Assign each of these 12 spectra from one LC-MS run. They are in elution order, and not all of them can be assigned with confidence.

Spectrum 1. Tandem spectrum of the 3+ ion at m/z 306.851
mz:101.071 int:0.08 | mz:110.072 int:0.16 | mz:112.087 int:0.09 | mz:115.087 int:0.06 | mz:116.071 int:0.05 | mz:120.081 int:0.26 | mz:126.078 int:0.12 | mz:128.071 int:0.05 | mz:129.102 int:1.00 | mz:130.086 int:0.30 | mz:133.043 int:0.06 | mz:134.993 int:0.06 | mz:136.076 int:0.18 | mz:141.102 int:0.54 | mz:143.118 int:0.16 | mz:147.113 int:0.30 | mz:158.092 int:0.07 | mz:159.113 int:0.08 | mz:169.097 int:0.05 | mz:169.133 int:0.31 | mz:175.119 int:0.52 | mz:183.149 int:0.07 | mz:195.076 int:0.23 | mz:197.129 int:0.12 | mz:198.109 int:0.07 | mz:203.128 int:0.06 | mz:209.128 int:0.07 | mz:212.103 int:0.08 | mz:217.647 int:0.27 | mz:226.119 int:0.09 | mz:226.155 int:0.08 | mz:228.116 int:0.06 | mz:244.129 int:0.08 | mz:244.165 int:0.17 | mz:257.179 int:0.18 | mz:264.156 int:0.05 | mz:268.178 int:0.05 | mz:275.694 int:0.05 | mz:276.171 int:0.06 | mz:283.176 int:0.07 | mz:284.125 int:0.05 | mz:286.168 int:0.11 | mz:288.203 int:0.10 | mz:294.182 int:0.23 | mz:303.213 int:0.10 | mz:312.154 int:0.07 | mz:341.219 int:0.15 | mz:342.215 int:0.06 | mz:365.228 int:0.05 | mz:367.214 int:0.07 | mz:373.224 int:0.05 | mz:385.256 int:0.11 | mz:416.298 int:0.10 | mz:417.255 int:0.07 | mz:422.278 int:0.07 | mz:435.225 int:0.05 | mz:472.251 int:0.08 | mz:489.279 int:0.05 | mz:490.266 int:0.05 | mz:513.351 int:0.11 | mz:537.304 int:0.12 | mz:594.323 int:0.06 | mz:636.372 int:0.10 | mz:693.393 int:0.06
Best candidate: (cam)-KPVDKFK (very low, 30%) / K(cam)PVDKFK (very low, 25%) / KPVD(cam)KFK (very low, 15%) / something else (very low, 30%)
Too few site-determining ions to place the modification firmly.
Assigned peaks under the best match: 120.081 (imm(F)), 129.102 (y1-H2O), 130.086 (y1-NH3), 147.113 (y1), 203.128 (y3-NH3++), 276.171 (y2-H2O), 283.176 (b2), 294.182 (y2), 367.214 (y6++), 422.278 (y3), 537.304 (y4), 636.372 (y5)

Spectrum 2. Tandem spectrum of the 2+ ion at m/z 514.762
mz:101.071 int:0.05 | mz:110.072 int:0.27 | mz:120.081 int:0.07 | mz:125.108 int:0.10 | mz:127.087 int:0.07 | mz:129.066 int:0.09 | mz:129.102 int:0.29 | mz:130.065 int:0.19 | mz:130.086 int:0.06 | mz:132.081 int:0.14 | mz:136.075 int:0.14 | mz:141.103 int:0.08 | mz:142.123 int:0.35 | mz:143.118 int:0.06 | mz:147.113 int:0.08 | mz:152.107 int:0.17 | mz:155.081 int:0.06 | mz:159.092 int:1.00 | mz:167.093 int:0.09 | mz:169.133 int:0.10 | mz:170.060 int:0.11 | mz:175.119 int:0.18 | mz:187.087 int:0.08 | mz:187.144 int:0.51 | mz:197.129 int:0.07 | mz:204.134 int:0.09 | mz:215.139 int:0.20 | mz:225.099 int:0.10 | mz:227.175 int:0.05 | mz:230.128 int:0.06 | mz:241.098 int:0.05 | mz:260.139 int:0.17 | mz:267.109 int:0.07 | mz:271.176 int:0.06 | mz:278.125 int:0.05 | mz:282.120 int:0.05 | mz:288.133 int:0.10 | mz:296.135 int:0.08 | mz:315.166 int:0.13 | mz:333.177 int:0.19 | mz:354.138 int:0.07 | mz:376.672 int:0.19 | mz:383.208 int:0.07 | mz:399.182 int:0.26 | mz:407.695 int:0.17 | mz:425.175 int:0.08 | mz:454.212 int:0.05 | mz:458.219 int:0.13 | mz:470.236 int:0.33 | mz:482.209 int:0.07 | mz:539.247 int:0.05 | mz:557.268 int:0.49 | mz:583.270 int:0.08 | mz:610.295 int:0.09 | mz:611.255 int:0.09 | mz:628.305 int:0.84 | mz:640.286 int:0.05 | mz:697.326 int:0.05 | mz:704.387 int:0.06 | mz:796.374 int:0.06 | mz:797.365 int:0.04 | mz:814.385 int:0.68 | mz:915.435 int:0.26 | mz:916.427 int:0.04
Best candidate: LTWASHE(cam)K (moderate, 75%) / something else (very low, 25%)
Assigned peaks: 110.072 (imm(H)), 129.102 (y1-H2O), 130.086 (y1-NH3), 147.113 (y1), 159.092 (imm(W)), 187.144 (a2), 197.129 (b2-H2O), 215.139 (b2), 225.099 (internal-SH), 260.139 (internal-TW-CO), 278.125 (internal-ASH-H2O), 288.133 (internal-TW), 296.135 (internal-ASH), 315.166 (y2-H2O), 333.177 (y2), 383.208 (b3-H2O), 399.182 (y6-NH3++), 407.695 (y6++), 458.219 (y7++), 470.236 (y3), 557.268 (y4), 610.295 (y5-H2O), 628.305 (y5), 796.374 (y6-H2O), 797.365 (y6-NH3), 814.385 (y6), 915.435 (y7)

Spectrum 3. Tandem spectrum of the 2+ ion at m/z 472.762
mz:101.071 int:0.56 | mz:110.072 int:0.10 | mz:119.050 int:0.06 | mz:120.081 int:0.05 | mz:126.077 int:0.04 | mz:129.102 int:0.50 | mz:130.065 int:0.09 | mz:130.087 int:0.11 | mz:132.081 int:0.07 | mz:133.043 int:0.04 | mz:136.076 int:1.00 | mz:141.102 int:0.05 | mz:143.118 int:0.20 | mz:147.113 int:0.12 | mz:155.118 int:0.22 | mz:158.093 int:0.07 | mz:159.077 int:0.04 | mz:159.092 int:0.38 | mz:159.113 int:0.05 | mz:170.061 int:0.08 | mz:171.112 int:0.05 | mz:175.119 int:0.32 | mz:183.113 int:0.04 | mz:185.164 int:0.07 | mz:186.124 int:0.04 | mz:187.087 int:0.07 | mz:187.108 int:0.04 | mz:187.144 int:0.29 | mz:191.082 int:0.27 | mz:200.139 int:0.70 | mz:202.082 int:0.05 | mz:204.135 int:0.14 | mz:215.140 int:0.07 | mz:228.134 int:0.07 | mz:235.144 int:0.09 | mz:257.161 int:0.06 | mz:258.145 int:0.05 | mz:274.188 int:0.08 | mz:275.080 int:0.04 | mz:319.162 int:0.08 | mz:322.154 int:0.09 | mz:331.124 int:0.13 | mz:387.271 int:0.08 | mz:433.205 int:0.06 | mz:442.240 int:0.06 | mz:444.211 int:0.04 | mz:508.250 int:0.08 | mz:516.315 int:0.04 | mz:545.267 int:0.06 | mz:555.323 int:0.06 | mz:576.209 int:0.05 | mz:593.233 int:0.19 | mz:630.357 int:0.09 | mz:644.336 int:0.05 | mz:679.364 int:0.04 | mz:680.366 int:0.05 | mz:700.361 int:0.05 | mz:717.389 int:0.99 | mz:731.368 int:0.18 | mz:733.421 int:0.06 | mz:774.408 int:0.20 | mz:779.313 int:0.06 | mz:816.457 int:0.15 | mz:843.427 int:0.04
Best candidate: no confident match

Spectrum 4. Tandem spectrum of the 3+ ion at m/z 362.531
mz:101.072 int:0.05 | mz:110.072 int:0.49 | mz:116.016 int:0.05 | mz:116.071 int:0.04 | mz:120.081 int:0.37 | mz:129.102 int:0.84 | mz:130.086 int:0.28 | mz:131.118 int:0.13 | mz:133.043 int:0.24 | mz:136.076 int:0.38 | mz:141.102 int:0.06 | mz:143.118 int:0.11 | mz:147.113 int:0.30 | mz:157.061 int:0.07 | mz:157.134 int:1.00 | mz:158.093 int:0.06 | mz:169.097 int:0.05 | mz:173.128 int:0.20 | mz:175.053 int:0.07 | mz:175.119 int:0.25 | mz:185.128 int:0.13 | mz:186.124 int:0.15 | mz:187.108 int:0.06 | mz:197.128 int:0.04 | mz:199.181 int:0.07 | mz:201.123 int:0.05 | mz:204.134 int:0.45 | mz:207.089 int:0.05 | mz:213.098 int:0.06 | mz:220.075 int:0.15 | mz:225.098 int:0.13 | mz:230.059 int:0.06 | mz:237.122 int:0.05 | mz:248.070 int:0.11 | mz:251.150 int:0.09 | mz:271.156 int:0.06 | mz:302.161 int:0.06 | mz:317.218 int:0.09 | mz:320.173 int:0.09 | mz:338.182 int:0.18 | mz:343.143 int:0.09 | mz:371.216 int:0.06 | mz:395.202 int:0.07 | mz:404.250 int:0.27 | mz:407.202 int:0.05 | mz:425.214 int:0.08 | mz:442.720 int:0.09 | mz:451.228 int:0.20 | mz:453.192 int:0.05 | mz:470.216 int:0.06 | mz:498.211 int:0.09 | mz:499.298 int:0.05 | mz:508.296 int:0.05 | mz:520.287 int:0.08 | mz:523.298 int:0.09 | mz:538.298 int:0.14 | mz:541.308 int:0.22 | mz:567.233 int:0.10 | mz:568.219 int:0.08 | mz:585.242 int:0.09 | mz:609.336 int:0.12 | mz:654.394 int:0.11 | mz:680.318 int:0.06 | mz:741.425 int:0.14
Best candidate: IAC(cam)SLH(cam)VTK (very low, 30%) / something else (moderate, 70%)
Assigned peaks: 110.072 (imm(H)), 116.071 (y2-NH3++), 129.102 (y1-H2O), 130.086 (y1-NH3), 133.043 (imm(C(cam))), 147.113 (y1), 157.134 (a2), 185.128 (b2), 271.156 (y4++), 371.216 (y6++), 395.202 (internal-SLH(cam)), 442.720 (y7-NH3++), 451.228 (y7++), 523.298 (y4-H2O), 541.308 (y4), 654.394 (y5), 741.425 (y6)

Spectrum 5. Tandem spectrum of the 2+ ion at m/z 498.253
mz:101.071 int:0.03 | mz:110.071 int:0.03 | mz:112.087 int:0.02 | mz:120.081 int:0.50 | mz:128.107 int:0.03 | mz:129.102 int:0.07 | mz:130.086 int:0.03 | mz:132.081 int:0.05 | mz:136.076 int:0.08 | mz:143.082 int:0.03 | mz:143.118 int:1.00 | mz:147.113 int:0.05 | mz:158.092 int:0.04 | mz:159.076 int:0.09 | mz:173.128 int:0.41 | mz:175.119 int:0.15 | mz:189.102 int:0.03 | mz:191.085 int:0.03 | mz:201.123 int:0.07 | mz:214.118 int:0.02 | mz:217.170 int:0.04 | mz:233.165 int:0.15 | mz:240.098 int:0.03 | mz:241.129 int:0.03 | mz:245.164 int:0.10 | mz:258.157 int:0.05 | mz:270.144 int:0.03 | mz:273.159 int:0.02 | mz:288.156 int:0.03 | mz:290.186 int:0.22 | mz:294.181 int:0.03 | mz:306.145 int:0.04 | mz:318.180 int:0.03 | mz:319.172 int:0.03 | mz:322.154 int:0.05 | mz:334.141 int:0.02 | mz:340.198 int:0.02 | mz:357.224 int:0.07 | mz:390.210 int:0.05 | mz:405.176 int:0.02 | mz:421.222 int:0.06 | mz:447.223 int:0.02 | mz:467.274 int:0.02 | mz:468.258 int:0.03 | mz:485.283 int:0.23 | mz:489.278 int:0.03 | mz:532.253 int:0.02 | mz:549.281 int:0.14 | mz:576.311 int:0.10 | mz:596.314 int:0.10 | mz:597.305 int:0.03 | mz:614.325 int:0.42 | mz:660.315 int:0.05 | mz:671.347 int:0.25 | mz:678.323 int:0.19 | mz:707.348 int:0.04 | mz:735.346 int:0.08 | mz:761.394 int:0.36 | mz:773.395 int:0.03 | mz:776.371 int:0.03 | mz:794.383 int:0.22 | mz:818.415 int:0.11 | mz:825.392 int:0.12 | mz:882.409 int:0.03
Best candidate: (cam)-LFEQVM(ox)R (moderate, 75%) / something else (very low, 25%)
Assigned peaks: 101.071 (imm(Q)), 112.087 (imm(R-NH3)), 120.081 (imm(F)), 143.118 (a1), 158.092 (y1-NH3), 175.119 (y1), 258.157 (y2-CH4SO), 290.186 (a2), 318.180 (b2), 322.154 (y2), 357.224 (y3-CH4SO), 405.176 (internal-FEQ), 421.222 (y3), 447.223 (b3), 485.283 (y4-CH4SO), 532.253 (y4-NH3), 549.281 (y4), 614.325 (y5-CH4SO), 660.315 (y5-H2O), 678.323 (y5), 761.394 (y6-CH4SO), 825.392 (y6)

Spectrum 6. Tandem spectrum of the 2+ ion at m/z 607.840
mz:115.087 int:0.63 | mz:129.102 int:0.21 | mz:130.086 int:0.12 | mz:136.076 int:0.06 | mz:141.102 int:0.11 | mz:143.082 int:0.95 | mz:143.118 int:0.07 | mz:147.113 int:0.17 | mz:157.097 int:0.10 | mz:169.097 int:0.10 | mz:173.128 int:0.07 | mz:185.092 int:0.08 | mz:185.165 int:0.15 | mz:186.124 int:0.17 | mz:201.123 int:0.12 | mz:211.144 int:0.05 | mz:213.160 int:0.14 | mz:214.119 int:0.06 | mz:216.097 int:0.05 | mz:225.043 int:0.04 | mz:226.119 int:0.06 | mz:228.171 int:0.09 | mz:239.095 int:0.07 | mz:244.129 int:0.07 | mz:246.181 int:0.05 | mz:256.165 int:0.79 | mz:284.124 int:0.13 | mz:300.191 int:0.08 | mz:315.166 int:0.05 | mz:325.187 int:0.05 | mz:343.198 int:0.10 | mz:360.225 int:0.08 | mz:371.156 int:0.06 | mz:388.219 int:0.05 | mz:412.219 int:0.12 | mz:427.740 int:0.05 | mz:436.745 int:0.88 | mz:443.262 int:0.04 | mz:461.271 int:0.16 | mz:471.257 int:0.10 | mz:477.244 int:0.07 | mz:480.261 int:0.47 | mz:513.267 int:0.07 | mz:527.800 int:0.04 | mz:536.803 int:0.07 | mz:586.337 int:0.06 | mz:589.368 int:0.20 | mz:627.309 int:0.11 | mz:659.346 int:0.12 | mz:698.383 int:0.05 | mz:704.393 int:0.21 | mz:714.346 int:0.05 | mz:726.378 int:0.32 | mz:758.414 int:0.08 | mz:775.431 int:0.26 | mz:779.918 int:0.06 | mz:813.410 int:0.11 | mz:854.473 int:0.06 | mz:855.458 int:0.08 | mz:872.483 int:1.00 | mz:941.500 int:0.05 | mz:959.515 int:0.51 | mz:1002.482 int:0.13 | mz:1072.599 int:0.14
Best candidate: (carb)-VLSPADKTNVK (high, 85%) / something else (very low, 15%)
Mods: carbamylation on the N-terminus
Source protein: Hemoglobin subunit alpha (HBA1, P69905)
Assigned peaks: 115.087 (a1), 129.102 (y1-H2O), 130.086 (y1-NH3), 141.102 (internal-PA-CO), 143.082 (b1), 147.113 (y1), 157.097 (internal-SP-CO), 169.097 (internal-PA), 173.128 (internal-LS-CO), 185.092 (internal-SP), 186.124 (internal-NV-CO), 201.123 (internal-LS), 214.119 (internal-NV), 216.097 (internal-TN), 228.171 (a2), 244.129 (internal-DK), 246.181 (y2), 256.165 (b2), 284.124 (internal-PAD), 315.166 (internal-ADK), 325.187 (b3-H2O), 343.198 (b3), 360.225 (y3), 371.156 (internal-SPAD), 388.219 (y7++), 412.219 (internal-PADK), 427.740 (y8-H2O++), 436.745 (y8++), 443.262 (y4-H2O), 461.271 (y4), 471.257 (y9-H2O++), 480.261 (y9++), 513.267 (internal-PADKT), 527.800 (y10-H2O++), 536.803 (y10++), 589.368 (y5), 627.309 (internal-PADKTN), 704.393 (y6), 775.431 (y7), 854.473 (y8-H2O), 855.458 (b8), 872.483 (y8), 941.500 (y9-H2O), 959.515 (y9), 1072.599 (y10)

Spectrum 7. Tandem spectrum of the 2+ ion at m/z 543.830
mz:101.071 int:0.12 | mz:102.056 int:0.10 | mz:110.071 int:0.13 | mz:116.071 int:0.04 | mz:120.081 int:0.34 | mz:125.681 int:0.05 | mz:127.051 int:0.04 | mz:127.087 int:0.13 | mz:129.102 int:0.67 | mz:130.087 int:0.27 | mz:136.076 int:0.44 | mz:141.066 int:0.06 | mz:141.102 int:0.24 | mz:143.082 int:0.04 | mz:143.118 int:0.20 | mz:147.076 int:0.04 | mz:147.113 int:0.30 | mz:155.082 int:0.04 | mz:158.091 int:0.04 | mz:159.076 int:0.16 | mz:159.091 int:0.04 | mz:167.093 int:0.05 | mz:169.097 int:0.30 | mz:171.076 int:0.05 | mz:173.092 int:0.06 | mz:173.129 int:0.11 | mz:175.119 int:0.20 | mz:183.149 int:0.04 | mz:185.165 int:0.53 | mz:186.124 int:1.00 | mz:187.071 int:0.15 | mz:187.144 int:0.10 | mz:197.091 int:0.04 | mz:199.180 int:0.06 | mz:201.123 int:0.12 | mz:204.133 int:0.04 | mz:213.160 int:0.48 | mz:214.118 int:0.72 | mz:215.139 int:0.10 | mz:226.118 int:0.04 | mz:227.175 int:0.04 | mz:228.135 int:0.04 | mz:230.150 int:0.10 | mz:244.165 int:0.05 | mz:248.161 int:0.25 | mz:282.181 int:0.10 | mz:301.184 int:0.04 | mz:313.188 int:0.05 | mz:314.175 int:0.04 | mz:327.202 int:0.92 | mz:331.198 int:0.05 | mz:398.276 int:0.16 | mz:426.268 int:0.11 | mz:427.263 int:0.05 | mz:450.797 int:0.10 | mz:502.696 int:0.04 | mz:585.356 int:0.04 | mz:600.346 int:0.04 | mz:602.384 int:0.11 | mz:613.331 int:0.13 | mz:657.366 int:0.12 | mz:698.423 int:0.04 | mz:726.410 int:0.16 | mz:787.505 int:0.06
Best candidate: GELK(cam)QLLTK (high, 90%)
Mods: carbamidomethylation on K4
Source protein: Protein S100-A12 (S100A12, P80511)
Assigned peaks: 101.071 (imm(Q)), 102.056 (imm(E)), 129.102 (y1-H2O), 130.087 (y1-NH3), 147.113 (y1), 159.076 (a2), 187.071 (b2), 230.150 (y2-H2O), 248.161 (y2), 450.797 (y7++), 585.356 (y5-NH3), 602.384 (y5), 613.331 (b5), 698.423 (a6), 726.410 (b6), 787.505 (y6)

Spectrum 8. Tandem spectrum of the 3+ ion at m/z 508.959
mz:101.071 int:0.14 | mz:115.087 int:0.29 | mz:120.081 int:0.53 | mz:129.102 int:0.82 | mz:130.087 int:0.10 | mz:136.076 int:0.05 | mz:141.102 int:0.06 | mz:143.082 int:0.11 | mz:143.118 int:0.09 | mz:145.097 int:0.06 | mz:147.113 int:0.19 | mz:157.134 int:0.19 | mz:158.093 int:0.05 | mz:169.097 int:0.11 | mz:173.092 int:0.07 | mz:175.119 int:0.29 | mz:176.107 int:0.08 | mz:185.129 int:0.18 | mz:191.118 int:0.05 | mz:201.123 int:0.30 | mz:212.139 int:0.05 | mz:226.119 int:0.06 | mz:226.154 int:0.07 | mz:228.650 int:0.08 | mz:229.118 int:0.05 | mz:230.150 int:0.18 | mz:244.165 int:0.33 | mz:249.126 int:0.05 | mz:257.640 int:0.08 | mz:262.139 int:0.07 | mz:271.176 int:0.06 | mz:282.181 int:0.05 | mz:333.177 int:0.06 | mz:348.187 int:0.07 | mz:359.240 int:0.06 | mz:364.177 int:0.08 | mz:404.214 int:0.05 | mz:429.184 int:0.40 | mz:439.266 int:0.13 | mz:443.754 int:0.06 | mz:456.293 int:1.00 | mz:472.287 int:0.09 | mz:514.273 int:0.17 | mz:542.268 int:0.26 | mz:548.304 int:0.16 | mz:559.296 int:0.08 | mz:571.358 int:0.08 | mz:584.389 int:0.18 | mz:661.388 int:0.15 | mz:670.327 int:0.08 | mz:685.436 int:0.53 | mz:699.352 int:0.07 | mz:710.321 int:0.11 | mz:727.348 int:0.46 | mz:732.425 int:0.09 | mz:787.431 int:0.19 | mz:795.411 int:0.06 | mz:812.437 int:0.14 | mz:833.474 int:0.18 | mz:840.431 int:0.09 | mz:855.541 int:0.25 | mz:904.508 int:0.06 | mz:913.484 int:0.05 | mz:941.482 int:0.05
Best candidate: unidentified

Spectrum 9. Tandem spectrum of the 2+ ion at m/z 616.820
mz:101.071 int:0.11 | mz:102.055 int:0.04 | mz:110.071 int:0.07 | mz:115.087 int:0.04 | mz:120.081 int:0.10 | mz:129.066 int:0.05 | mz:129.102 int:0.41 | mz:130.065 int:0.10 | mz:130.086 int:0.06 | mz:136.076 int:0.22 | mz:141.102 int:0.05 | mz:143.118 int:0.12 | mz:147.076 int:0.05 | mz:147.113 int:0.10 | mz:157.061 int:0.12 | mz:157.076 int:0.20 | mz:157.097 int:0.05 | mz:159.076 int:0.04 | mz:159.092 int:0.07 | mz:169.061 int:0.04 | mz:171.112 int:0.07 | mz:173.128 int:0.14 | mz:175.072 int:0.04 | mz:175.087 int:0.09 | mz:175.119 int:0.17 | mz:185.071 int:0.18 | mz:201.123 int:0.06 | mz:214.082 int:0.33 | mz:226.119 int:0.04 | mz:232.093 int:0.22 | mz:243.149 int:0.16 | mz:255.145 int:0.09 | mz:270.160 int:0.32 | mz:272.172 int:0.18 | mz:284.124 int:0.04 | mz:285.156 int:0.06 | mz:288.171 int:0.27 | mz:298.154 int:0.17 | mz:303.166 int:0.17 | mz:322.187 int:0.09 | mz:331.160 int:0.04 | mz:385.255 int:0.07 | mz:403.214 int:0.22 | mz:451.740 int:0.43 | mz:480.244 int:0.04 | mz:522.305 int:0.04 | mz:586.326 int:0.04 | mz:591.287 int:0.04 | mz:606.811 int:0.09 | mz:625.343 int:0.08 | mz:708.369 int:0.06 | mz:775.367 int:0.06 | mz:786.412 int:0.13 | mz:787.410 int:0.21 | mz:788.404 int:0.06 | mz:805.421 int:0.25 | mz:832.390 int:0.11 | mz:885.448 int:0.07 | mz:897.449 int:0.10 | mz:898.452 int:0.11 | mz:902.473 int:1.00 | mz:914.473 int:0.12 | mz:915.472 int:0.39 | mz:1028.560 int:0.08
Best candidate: SSGVPPE(cam)VFTR (high, 90%)
Mods: carbamidomethylation on E7
Source protein: Cathepsin G (CTSG, P08311)
Assigned peaks: 120.081 (imm(F)), 147.076 (a2), 157.061 (b2-H2O), 175.072 (b2), 175.119 (y1), 214.082 (b3-H2O), 232.093 (b3), 303.166 (a4), 331.160 (b4), 403.214 (y6++), 451.740 (y7++), 480.244 (internal-VPPE(cam)), 522.305 (y4), 708.369 (y5), 787.410 (y6-H2O), 805.421 (y6), 885.448 (y7-NH3), 902.473 (y7)

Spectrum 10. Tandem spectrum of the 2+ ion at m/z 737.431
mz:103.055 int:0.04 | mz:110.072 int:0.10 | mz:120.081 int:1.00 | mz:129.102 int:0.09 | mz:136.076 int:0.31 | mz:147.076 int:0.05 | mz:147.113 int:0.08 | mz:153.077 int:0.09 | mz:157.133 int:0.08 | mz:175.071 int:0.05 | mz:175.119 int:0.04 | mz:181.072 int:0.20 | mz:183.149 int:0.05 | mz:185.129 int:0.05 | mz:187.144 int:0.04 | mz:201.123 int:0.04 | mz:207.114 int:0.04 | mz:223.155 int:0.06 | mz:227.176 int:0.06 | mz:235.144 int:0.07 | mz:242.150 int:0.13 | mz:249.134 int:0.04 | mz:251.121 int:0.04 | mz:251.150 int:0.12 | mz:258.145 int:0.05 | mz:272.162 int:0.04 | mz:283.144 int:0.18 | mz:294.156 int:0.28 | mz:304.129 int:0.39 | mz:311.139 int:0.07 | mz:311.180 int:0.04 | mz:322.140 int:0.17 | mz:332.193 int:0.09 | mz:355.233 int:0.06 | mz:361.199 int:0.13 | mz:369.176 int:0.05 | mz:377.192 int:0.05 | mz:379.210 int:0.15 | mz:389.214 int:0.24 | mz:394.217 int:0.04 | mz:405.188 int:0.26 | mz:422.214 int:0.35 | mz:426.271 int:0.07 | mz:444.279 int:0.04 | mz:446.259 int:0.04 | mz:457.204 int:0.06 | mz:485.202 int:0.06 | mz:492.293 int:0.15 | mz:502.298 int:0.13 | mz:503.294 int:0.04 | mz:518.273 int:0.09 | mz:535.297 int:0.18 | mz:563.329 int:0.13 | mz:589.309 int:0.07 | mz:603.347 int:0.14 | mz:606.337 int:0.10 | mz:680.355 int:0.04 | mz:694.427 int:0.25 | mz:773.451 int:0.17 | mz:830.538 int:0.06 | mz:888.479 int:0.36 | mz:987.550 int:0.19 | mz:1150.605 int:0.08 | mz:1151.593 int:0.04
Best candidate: ARAWLRLALM(ox)QK selected as M+1 (very low, 30%) / something else (moderate, 70%)
Assigned peaks: 129.102 (y1-H2O), 147.113 (y1), 258.145 (y2-NH3), 422.214 (y3), 518.273 (y4-NH3), 535.297 (y4), 589.309 (y5-NH3), 606.337 (y5)

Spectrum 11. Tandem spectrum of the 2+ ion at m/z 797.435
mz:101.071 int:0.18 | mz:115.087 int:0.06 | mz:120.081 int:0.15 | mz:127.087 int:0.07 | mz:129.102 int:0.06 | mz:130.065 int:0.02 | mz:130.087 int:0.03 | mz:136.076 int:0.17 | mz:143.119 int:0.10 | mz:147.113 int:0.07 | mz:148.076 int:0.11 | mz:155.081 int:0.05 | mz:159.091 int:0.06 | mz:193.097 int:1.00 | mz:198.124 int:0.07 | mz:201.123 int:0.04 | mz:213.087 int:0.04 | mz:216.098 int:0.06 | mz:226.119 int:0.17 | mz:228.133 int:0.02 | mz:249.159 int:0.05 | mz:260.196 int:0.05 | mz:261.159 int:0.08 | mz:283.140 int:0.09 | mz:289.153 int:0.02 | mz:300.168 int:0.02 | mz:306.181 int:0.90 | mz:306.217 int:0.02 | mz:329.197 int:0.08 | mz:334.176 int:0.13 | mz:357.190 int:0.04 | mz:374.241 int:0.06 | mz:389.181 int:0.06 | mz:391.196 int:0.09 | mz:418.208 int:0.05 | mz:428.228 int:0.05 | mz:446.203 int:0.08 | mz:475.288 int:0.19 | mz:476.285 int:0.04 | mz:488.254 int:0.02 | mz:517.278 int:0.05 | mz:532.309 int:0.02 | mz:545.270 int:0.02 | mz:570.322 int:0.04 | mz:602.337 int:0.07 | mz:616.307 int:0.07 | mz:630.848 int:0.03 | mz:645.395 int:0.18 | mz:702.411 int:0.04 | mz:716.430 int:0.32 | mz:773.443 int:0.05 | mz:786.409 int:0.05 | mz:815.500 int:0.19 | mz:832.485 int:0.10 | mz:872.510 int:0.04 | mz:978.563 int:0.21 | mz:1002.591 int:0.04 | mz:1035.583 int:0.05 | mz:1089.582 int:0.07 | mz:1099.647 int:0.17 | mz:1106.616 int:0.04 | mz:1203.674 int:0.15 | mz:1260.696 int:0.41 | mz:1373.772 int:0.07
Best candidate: (cam)-YLGPQYVAGITNLK (moderate, 80%) / something else (very low, 20%)
Assigned peaks: 101.071 (imm(Q)), 127.087 (internal-GP-CO), 129.102 (y1-H2O), 130.087 (y1-NH3), 136.076 (imm(Y)), 147.113 (y1), 155.081 (internal-GP), 193.097 (a1), 198.124 (internal-PQ-CO), 216.098 (internal-TN), 226.119 (internal-PQ), 228.133 (internal-NL), 260.196 (y2), 283.140 (internal-GPQ), 306.181 (a2), 334.176 (b2), 374.241 (y3), 389.181 (internal-PQY), 391.196 (b3), 446.203 (internal-GPQY), 475.288 (y4), 488.254 (b4), 602.337 (y11++), 616.307 (b5), 630.848 (y12++), 645.395 (y6), 716.430 (y7), 815.500 (y8), 978.563 (y9), 1089.582 (y10-NH3), 1106.616 (y10), 1203.674 (y11), 1260.696 (y12), 1373.772 (y13)

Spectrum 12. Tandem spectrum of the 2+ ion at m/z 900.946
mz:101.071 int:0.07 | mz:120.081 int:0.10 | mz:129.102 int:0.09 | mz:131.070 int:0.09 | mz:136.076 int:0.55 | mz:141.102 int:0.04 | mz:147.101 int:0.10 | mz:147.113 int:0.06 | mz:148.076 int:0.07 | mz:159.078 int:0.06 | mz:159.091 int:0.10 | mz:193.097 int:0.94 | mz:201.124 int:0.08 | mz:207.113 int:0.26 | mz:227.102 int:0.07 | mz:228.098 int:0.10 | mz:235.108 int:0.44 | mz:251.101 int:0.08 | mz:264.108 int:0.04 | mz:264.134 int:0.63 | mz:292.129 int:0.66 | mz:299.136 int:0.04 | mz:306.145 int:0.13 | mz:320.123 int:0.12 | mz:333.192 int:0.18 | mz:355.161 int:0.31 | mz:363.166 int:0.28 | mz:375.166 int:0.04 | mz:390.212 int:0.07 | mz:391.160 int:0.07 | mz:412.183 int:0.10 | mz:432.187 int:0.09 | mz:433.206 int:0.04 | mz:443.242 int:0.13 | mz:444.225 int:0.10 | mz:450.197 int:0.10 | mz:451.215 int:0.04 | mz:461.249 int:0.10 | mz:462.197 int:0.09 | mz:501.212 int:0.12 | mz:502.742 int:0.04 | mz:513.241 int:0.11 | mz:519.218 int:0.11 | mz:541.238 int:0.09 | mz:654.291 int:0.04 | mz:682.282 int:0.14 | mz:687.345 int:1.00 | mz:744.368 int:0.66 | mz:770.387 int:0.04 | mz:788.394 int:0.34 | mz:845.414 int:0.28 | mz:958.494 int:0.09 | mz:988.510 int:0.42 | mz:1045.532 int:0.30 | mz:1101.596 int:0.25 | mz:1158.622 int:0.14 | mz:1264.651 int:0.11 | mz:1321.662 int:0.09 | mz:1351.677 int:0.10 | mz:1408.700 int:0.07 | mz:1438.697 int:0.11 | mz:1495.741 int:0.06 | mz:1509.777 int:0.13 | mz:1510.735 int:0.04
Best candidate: (cam)-YAASSYLSLTPEQWK (moderate, 70%) / something else (very low, 30%)
Assigned peaks: 101.071 (imm(Q)), 129.102 (y1-H2O), 136.076 (imm(Y)), 147.113 (y1), 159.078 (internal-AS), 159.091 (imm(W)), 193.097 (a1), 201.124 (internal-LS), 227.102 (internal-PE), 251.101 (internal-SY), 264.134 (a2), 292.129 (b2), 333.192 (y2), 355.161 (internal-PEQ), 363.166 (b3), 432.187 (b4-H2O), 443.242 (y3-H2O), 444.225 (y3-NH3), 450.197 (b4), 451.215 (internal-SSYL), 461.249 (y3), 519.218 (b5-H2O), 541.238 (internal-PEQW), 682.282 (b6-H2O), 687.345 (y5), 770.387 (y6-H2O), 788.394 (y6), 988.510 (y8), 1101.596 (y9), 1264.651 (y10), 1351.677 (y11)

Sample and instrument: The study covers Mycobacterium tuberculosis and Homo sapiens. Sample conditions: extract: FASP tryptic digest. The protease used was trypsin. Run on Q Exactive, fragmented with HCD.